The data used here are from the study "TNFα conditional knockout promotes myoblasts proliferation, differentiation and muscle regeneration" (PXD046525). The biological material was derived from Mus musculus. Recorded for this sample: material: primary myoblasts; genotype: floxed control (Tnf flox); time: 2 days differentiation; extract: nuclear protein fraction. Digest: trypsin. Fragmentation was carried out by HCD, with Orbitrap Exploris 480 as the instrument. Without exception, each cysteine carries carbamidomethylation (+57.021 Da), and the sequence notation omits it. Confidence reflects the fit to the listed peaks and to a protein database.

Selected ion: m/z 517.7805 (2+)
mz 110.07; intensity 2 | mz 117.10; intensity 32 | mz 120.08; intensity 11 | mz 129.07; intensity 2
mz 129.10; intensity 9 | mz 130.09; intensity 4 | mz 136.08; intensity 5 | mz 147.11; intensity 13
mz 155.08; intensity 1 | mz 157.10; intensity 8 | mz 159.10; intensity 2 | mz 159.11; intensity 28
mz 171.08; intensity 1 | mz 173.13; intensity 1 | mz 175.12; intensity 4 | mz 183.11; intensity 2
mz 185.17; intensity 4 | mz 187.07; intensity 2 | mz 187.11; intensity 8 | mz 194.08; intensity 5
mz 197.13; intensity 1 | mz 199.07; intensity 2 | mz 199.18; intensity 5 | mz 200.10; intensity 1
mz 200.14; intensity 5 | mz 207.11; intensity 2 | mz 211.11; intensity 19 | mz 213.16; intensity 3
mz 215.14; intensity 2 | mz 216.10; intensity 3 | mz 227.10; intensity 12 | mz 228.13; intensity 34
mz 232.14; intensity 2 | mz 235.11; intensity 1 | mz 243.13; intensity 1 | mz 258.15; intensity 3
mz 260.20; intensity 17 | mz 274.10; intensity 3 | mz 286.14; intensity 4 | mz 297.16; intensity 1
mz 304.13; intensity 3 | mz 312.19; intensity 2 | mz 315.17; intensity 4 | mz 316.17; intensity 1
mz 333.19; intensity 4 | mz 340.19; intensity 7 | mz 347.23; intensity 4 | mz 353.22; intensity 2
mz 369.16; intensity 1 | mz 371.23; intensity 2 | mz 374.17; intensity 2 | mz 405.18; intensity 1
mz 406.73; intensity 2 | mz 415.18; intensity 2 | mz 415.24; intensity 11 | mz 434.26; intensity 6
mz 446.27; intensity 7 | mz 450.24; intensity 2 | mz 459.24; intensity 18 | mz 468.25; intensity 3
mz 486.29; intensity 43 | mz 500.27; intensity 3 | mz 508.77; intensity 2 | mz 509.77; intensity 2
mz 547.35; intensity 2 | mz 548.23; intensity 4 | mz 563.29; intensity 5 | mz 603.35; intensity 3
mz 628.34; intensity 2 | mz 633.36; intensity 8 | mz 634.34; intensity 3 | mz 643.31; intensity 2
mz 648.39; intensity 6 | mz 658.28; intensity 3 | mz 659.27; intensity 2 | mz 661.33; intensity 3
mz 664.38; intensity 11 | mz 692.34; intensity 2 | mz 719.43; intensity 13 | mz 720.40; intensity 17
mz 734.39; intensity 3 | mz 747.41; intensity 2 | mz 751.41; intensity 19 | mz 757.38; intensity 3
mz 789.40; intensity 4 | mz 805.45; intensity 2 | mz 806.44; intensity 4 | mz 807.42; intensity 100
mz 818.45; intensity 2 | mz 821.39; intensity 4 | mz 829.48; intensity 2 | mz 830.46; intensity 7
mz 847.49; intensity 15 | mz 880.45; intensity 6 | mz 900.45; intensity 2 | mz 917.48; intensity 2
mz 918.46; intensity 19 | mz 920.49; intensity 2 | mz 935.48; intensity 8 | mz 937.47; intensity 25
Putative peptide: VQSSFPEIK, probability 99%
PTMs: none
Monoisotopic mass: 1033.5444 Da
Precursor mass error: +2.0 ppm
Share of listed intensity explained: 52%
Backbone bonds with an ion: 7 of 8
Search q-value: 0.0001
Taxon: Mus musculus
Observed mass: 1033.546 Da
Matched peaks:
120.08  immonium F
129.10  y1-18
130.09  y1-17
147.11  y1
200.14  a2
207.11  SF-28 internal
211.11  b2-17
215.14  EI-28 internal
216.10  QS internal
227.10  PE internal
228.13  b2
235.11  SF internal
243.13  EI internal
260.20  y2
297.16  b3-18
315.17  b3
340.19  PEI internal
371.23  y3-18
374.17  FPE internal
459.24  y8-18^2+
468.25  y8^2+
486.29  y4
508.77  parent-18^2+
633.36  y5
720.40  y6
807.42  y7
917.48  y8-18
918.46  y8-17
935.48  y8